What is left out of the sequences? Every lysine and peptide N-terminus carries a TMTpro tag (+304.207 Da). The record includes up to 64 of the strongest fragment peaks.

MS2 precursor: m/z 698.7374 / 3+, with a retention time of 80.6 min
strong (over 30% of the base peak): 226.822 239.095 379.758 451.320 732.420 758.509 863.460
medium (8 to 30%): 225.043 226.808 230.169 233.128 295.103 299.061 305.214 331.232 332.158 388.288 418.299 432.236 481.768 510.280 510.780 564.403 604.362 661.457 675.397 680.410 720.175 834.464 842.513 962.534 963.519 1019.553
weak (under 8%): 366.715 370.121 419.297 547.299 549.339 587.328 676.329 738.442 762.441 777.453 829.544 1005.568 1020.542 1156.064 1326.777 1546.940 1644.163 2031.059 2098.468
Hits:
1) GEIAGMVGM[+15.9949]VAPPLK [almost certain, 99%]
Modified residues: oxidation on M9; Calculated monoisotopic mass: 2093.1874 Da; Precursor error: +1.4 ppm; Bond coverage: 11 of 14; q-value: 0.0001; Taxon: Bdellovibrio bacteriovorus
Ion assignments: {"451.320": "y1 +K", "564.403": "y2 +L", "661.457": "y3 +P", "331.232": "y3(2+)", "758.509": "y4 +P", "379.758": "y4(2+)", "829.544": "y5 +A", "604.362": "b3 +GEI", "675.397": "b4 +A", "732.420": "b5 +G", "863.460": "b6 +M", "962.534": "b7 +V", "1019.553": "b8 +G", "305.214": "intact tag"}

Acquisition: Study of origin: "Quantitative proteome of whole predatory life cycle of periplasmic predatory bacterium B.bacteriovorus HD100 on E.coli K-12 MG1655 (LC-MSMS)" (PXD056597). The sample under study is from Bdellovibrio bacteriovorus HD100. Sample conditions: strain: HD100 and K-12 MG1655; material: cell pellet; genotype: wild type; medium: Ca/HEPES buffer. enzyme=trypsin. Spectra from Orbitrap Fusion Lumos.